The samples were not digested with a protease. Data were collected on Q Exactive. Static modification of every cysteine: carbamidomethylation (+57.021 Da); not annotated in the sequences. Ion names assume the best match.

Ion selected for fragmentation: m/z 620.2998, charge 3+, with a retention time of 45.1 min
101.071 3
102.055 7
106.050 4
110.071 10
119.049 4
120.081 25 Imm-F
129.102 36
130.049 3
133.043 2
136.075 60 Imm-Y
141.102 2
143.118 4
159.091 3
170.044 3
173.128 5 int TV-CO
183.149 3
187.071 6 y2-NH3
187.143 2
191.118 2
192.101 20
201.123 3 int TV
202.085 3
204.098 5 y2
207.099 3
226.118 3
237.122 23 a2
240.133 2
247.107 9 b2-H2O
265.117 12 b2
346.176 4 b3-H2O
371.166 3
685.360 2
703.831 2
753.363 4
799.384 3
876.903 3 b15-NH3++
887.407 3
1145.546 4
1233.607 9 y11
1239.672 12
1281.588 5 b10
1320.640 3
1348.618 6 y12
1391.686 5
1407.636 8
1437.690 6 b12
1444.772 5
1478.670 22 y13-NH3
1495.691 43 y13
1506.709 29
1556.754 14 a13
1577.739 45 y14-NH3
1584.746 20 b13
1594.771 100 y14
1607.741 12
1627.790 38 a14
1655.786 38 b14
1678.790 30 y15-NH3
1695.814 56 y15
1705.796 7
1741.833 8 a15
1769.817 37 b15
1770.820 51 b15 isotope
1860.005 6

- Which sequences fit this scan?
  YTVFDRDNNRVGFANA 0.99

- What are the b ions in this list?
  b2, b10, b12, b13, b14 and b15.

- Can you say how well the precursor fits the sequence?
  The error is +0.9 ppm, given a calculated m/z of 620.2992.

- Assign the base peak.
  The peak at m/z 1594.771 belongs to y14, i.e. the last 14 residues (VFDRDNNRVGFANA), charge 1+.